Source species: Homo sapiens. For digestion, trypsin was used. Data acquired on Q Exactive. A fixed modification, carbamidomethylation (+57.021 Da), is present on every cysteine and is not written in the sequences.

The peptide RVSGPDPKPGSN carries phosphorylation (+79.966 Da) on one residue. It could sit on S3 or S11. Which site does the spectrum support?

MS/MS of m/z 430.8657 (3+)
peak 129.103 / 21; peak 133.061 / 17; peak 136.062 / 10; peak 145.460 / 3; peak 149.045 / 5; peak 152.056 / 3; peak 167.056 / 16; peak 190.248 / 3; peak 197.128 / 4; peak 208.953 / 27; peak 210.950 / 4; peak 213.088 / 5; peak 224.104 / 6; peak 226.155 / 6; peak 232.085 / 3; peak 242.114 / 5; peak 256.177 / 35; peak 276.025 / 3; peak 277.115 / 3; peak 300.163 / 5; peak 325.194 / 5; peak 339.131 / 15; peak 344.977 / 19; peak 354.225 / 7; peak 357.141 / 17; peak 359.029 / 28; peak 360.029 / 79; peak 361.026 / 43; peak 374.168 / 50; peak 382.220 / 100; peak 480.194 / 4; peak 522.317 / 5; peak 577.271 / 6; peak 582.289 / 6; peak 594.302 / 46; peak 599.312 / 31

S3, not S11, is consistent with y6²⁺ at 300.163, y4 at 374.168 and y6 at 599.312. Modification site S3, peptide RVS(ph)GPDPKPGSN.

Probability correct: 0.99
What each peak is:
mz,ion
133.061,y1
213.088,int PD
224.104,int PGS-H2O
226.155,int PK
232.085,b4-NH3²⁺
242.114,int PGS
256.177,b2
277.115,y3
300.163,y6²⁺
325.194,b3-H3PO4
357.141,y4-NH3
374.168,y4
382.220,b4-H3PO4
480.194,b4
582.289,y6-NH3
594.302,b6-H3PO4
599.312,y6